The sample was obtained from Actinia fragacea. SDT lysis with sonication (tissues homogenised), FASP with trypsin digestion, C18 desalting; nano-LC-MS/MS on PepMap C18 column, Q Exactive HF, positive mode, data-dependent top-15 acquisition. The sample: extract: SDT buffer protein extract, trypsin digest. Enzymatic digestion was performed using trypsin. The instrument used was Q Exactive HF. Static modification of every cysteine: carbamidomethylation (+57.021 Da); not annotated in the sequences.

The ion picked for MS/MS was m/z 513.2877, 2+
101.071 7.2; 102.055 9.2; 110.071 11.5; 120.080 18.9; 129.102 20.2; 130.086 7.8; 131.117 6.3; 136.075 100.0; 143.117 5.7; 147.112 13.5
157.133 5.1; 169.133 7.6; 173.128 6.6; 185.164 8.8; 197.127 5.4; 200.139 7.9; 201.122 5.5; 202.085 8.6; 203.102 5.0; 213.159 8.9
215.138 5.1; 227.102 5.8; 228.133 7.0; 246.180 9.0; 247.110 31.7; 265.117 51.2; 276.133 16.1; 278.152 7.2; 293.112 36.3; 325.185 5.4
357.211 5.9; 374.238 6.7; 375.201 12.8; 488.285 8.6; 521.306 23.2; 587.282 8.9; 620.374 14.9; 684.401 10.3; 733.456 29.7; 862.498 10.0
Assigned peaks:
101.07  imm. Q
102.06  imm. E
120.08  imm. F
129.10  y1-H2O
130.09  y1-NH3
136.08  imm. Y
147.11  y1
185.16  int. LV-CO
200.14  int. QV-CO
213.16  int. LV
228.13  int. QV
246.18  y2
265.12  a2
276.13  int. FQ
293.11  b2
357.21  y3-NH3
374.24  y3
375.20  int. VFQ
488.29  int. LVFQ
521.31  y4
620.37  y5
733.46  y6
862.50  y7
Match: YELVFQVK
Match probability: 99%
PTMs: none | Theoretical neutral mass: 1024.5593 Da | Precursor error: +1.5 ppm | Share of listed intensity explained: 75% | Bonds covered: 7 of 7 | Observed mass: 1024.561 Da | Order taken from the database: none